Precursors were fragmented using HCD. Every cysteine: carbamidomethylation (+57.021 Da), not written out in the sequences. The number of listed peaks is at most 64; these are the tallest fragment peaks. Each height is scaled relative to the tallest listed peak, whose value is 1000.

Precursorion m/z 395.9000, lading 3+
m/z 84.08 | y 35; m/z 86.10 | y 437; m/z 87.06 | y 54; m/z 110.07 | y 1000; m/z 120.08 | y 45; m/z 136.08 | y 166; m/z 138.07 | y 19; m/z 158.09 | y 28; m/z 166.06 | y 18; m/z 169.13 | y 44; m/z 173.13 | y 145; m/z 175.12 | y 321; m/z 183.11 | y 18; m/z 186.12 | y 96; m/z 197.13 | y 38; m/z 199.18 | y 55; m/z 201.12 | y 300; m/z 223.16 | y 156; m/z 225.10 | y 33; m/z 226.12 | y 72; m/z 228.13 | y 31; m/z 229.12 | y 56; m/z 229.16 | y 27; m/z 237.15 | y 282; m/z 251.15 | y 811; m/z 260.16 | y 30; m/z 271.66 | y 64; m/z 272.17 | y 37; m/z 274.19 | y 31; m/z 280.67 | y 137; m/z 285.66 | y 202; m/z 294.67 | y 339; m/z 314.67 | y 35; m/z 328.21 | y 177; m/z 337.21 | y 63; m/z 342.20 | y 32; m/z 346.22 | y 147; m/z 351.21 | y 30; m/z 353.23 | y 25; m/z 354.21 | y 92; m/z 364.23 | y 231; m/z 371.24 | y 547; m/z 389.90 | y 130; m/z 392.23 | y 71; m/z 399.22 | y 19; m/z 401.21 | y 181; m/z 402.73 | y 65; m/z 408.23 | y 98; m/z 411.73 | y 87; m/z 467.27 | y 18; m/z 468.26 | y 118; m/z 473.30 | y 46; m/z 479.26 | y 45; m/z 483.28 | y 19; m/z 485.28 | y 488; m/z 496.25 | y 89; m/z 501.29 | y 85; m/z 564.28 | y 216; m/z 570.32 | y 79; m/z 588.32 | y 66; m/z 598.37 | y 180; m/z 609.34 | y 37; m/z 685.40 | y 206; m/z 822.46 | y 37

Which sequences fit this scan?
HLIHSLNPVR (near certain, 99%)

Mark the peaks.
86.10 = imm L/I, 87.06 = imm N, 110.07 = imm H, 158.09 = y1-NH3, 169.13 = int. PV-CO, 173.13 = int. SL-CO, 175.12 = y1, 183.11 = int. SL-H2O, 186.12 = y3++, 197.13 = int. PV, 201.12 = int. SL, 223.16 = a2, 225.10 = int. HS, 228.13 = int. LN, 251.15 = b2, 274.19 = y2, 285.66 = b5-H2O++, 294.67 = b5++, 342.20 = b6-H2O++, 346.22 = b3-H2O, 351.21 = b6++, 353.23 = y3-H2O, 354.21 = y3-NH3, 364.23 = b3, 371.24 = y3, 389.90 = prec-H2O+++, 399.22 = b7-H2O++, 402.73 = y7-H2O++, 408.23 = b7++, 411.73 = y7++, 467.27 = y4-H2O, 468.26 = y4-NH3, 473.30 = a4, 483.28 = b4-H2O, 485.28 = y4, 501.29 = b4, 570.32 = b5-H2O, 588.32 = b5, 598.37 = y5, 685.40 = y6, 822.46 = y7

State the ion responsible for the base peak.
It is imm H at m/z 110.07: the immonium ion of histidine.